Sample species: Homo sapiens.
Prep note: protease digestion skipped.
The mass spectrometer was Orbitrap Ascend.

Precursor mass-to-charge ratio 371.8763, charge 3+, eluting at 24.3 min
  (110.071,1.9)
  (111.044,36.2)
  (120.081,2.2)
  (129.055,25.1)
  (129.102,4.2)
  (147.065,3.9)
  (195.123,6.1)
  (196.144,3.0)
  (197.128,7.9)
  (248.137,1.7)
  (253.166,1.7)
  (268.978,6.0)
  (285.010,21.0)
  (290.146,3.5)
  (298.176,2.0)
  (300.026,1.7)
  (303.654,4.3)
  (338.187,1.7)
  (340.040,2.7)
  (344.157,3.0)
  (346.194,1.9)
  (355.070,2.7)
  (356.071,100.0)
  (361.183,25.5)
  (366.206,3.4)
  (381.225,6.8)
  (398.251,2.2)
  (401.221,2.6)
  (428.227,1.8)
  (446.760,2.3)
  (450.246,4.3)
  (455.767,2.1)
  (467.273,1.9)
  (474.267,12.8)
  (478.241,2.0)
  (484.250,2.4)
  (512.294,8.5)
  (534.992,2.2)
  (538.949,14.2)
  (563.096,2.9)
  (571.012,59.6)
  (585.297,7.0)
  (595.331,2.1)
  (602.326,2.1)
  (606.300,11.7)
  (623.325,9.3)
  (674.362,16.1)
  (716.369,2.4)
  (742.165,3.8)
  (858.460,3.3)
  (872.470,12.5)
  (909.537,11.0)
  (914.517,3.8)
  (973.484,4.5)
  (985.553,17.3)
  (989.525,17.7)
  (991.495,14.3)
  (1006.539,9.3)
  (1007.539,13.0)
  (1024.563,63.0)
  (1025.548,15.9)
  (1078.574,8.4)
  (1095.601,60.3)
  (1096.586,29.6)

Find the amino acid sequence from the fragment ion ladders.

Taking the precursor at m/z 371.8763 with its charge of 3+, we get a neutral mass of 1112.607 Da.

In the y series, reading runs from the C-terminus and begins at water plus a proton (19.018):
y? 361.183: +342.165 = maybe R + W; order not shown
y? 474.267: +113.084 = L/I
y? 602.326: +128.059 = Q
y? 716.369: +114.043 = N
y? 872.470: +156.101 = R
y? 985.553: +113.083 = L/I
MH+ exceeds the last y ion by 128.06, corresponding to Q

b series from the N-terminal end, starting value H+ (1.007):
b? 398.251: +397.244 = a gap of unknown composition
b? 512.294: +114.043 = N
b? 909.537: +397.243 = a gap of unknown composition
b? 1024.563: +115.026 = D
Last b -> MH+ - H2O (whole peptide): 71.04 = A

The complement of y 361.183 lies 156.10 from b 909.537: R

Match: QLRNQIRDA, calculated mass 1112.605 Da. The ladders do not distinguish L from I.

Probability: 0.99
Marked peaks: 248.137 = b4-NH3²⁺; 344.157 = y3-NH3; 361.183 = y3; 381.225 = b3-NH3; 398.251 = b3; 428.227 = y7-NH3²⁺; 446.760 = b7-NH3²⁺; 474.267 = y4; 512.294 = b4; 585.297 = y5-NH3; 602.326 = y5; 623.325 = b5-NH3; 716.369 = y6; 872.470 = y7; 909.537 = b7; 985.553 = y8; 1007.539 = b8-NH3; 1024.563 = b8